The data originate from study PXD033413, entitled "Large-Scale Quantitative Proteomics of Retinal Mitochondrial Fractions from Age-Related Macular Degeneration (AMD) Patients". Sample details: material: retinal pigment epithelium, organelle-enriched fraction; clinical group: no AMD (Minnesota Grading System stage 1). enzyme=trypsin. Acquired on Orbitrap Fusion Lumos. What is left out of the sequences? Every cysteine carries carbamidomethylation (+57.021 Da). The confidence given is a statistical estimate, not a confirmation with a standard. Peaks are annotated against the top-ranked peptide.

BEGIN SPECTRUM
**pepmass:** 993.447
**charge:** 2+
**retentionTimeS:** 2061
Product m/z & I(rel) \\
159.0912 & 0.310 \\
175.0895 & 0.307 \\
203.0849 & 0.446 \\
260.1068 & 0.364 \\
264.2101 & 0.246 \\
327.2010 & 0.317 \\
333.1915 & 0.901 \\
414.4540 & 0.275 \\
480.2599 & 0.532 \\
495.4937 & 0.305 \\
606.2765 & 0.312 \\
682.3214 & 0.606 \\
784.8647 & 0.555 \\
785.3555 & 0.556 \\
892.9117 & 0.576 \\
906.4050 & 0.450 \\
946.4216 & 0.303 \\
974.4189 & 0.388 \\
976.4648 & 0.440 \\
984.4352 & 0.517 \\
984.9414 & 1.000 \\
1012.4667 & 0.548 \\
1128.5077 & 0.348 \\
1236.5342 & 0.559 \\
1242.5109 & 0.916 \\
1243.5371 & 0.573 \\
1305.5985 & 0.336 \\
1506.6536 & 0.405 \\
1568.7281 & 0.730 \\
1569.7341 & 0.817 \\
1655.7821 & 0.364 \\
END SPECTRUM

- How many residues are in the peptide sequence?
  The peptide has 18 residues.

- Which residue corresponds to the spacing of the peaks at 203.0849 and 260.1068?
  It works out to 57.0219, which fits glycine (G) (residue mass 57.0215).

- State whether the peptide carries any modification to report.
  The answer is no.

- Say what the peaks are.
  y2 +WK (333.1915); y3 +F (480.2599); y5 +SD (682.3214); y8 +SKD (1012.4667); y10 +DD (1242.5109); y13 +PTK (1568.7281); y13^2 (784.8647); y14 +S (1655.7821); b2 +MA (203.0849); b3 +G (260.1068); b10 (974.4189); b15 (1506.6536); a2 (175.0895); precursor-H2O^2 (984.4352); precursor-NH3^2 (984.9414); int. PTK (327.2010); immonium W (159.0912); y13 13C (1569.7341)

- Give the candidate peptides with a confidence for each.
  MAGASPTKDDSKDSDFWK (0.99)

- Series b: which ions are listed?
  b2, b3, b10 and b15.

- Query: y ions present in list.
  y2, y3, y5, y8, y10, y13 and y14.

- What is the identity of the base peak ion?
  Ion precursor-NH3^2 is the peak at m/z 984.9414: the whole peptide after loss of ammonia.

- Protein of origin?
  Protein OS-9 (OS9, Q13438), residues 296 to 313.